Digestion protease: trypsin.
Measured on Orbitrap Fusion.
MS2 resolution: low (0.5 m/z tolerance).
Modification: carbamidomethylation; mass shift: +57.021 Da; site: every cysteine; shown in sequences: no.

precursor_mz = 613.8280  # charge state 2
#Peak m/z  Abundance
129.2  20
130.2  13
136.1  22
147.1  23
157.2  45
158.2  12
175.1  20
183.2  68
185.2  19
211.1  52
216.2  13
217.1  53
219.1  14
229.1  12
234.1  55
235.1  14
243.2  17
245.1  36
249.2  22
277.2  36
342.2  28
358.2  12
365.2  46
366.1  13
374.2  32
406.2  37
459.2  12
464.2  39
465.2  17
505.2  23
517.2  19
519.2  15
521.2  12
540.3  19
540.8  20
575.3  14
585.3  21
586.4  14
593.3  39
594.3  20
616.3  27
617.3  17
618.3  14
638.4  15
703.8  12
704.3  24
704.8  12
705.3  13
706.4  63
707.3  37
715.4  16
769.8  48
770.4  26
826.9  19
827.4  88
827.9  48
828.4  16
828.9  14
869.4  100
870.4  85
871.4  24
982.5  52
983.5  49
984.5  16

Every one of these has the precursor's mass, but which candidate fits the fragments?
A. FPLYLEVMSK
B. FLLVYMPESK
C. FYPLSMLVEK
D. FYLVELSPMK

Candidate A.

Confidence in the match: firm, 99%
Annotation: 136.1 = Y immonium, 147.1 = y1, 216.2 = y2-H2O, 217.1 = a2, 234.1 = y2, 245.1 = b2, 358.2 = b3, 365.2 = y3, 366.1 = y3 iso1, 464.2 = y4, 465.2 = y4 iso1, 521.2 = b4, 540.3 = y9^2, 575.3 = y5-H2O, 593.3 = y5, 594.3 = y5 iso1, 616.3 = b5-H2O, 706.4 = y6, 707.3 = y6 iso1, 869.4 = y7, 982.5 = y8